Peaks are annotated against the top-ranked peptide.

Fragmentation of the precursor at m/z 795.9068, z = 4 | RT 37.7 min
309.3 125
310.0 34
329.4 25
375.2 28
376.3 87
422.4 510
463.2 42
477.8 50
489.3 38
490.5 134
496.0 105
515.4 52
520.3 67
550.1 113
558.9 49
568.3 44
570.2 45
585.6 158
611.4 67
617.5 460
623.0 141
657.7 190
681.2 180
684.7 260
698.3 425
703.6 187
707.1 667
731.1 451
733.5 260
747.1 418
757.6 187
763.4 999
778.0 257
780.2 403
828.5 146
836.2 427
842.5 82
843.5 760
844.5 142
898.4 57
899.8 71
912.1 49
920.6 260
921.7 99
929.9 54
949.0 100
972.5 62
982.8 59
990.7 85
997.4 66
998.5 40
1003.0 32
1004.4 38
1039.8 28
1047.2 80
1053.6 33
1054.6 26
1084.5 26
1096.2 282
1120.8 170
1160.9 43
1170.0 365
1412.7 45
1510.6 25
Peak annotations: 376.3 y1; 463.2 y2; 520.3 y3; 617.5 y4; 309.3 y4^2; 843.5 y6; 422.4 y6^2; 990.7 y7; 496.0 y7^2; 836.2 y13^2; 329.4 b1; 703.6 b5; 982.8 b18^2; 1039.8 b19^2; 1170.0 b21^2; 949.0 y16-H3PO4^2; 657.7 b13-H3PO4^2; 1412.7 b14-H3PO4; 747.1 b14-H2O^2; 1047.2 b20-H3PO4^2; 1120.8 b21-H3PO4^2; 1160.9 b21-H2O^2; 1096.2 b20^2 or y19-H2O^2; 844.5 y6 M+1
Candidates, best first:
  (tmt)-VVGSMPTAGSAGS(ph)VPENLNLFPEPGSK(tmt) (0.60)
  (tmt)-VVGSMPTAGS(ph)AGSVPENLNLFPEPGSK(tmt) (0.15)
  (tmt)-VVGSMPT(ph)AGSAGSVPENLNLFPEPGSK(tmt) (0.05)
  something else (0.20)
Too few site-determining ions to place the modification firmly.
Protein: Stromal membrane-associated protein 2 (SMAP2, Q8WU79)
Protein positions: 228-254
Organism: Homo sapiens

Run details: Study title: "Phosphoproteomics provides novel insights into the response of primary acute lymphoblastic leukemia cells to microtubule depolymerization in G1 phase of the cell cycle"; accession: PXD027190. Organism(s): Homo sapiens. Sample details: strain: ALL-5 primary acute lymphoblastic leukemia cells; material: cells (G1 phase, elutriated); health: acute lymphoblastic leukemia; medium: Iscove's Modified Dulbecco's Medium with supplements; extract: phosphopeptide enriched (TiO2 and Fe-NTA). Proteolysis was carried out with trypsin. Note that the instrument was Orbitrap Fusion Lumos. Fragment masses are of low resolution, good to about 0.5 m/z.